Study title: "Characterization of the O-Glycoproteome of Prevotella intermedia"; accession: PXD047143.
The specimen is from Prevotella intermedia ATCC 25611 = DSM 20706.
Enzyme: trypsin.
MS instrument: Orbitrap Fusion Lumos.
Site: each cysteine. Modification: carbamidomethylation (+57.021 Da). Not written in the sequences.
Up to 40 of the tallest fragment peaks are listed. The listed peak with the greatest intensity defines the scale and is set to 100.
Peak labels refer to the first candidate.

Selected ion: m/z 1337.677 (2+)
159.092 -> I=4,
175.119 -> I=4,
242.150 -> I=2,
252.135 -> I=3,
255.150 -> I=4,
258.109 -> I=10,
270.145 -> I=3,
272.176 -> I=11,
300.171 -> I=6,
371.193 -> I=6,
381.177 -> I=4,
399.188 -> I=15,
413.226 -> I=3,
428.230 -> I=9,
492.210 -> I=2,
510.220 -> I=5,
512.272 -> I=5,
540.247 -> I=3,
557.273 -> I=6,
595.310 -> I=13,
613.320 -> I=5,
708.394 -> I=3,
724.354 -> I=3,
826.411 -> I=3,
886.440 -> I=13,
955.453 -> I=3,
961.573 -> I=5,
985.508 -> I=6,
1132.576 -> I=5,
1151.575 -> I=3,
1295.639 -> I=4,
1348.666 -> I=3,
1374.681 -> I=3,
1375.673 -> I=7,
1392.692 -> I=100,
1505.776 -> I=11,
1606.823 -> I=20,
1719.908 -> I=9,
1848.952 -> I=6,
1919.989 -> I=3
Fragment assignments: y1 (175.119), y3 (413.226), y8 (886.440), y9 (985.508), y10 (1132.576), y11 (1295.639), y12 (1392.692), y13 (1505.776), y14 (1606.823), y15 (1719.908), y16 (1848.952), y17 (1919.989), b2 (300.171), b3 (428.230), b4 (557.273), b7 (826.411), b8 (955.453), y12-H2O (1374.681), y12-NH3 (1375.673), b4-NH3 (540.247), b10-H2O (1151.575), a2 (272.176), int(LQ) (242.150), int(PTA-H2O) (252.135), int(QE) (258.109), int(PTA) (270.145), int(LQE) (371.193), int(EPTA) (399.188), int(PTAEI) (512.272), int(PTAEIT) (613.320), immonium W (159.092)
Proposed peptide: WLQEPTAEITIPYFVGTSEVTHR
Estimated confidence: 99%
Elemental formula: C123H184N30O37; Calculated monoisotopic mass: 2673.3439 Da; Cleavages seen: 15 of 22; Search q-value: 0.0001; Neutral mass: 2673.339 Da; Order not shown by the fragments: W1-L2, P5-T6, G16-V20, T21-H22